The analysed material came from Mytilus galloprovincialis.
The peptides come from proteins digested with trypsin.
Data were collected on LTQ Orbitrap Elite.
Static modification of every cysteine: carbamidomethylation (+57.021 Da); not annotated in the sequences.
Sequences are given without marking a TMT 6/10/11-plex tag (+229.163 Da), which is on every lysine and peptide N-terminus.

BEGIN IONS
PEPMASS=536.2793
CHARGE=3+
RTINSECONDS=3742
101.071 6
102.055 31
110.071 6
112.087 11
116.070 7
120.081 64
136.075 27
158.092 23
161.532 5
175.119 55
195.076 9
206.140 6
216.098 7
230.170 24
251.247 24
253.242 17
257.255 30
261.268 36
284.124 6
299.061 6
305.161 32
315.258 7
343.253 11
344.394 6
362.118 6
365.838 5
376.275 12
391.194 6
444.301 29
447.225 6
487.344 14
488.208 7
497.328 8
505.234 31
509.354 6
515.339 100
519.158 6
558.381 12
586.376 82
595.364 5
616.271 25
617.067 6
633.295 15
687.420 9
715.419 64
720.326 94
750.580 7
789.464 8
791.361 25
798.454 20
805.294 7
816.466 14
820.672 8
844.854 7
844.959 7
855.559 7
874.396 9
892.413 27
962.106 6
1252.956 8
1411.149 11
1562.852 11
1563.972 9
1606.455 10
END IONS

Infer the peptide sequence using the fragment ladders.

Precursor: m/z 536.2793; charge: 3+; neutral mass: 1605.816 Da.

In the y series, reading runs from the C-terminus and begins at water plus a proton (19.018):
y1 175.119: +156.101 = R
y3 391.194: +216.075 = a gap that fits D + T, or E + S (order open)
y4 505.234: +114.040 = N
y5 633.295: +128.061 = Q
y6 720.326: +87.031 = S
y7 791.361: +71.035 = A
y8 892.413: +101.052 = T
Gap from the last y ion to MH+: 714.41 = a gap that this step does not resolve

b ions: N-terminus first, starting mass one proton (1.007):
b1 343.253: +342.246 = L/I with the terminal +229.16
b2 444.301: +101.048 = T
b3 515.339: +71.038 = A
b4 586.376: +71.037 = A
b5 715.419: +129.043 = E
b6 816.466: +101.047 = T

Partial sequence: LTAAETASQN<gap 216.075>R. L stands for leucine or isoleucine, which have the same mass.

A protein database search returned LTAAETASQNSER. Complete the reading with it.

216.075 Da is SE, whose residues add up to 216.075.
Peptide mass: 1605.816 Da (calculated).

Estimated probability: 99%
Interpreted peaks: 101.071 -> imm Q, 102.055 -> imm E, 112.087 -> imm R-NH3, 158.092 -> y1-NH3+, 175.119 -> y1+, 216.098 -> int. SQ, 230.170 -> whole tag, 315.258 -> a1+, 343.253 -> b1+, 391.194 -> y3+, 444.301 -> b2+, 487.344 -> a3+, 488.208 -> y4-NH3+, 497.328 -> b3-H2O+, 505.234 -> y4+, 515.339 -> b3+, 558.381 -> a4+, 586.376 -> b4+, 616.271 -> y5-NH3+, 633.295 -> y5+, 687.420 -> a5+, 715.419 -> b5+, 720.326 -> y6+, 791.361 -> y7+, 798.454 -> b6-H2O+, 816.466 -> b6+, 874.396 -> y8-H2O+, 892.413 -> y8+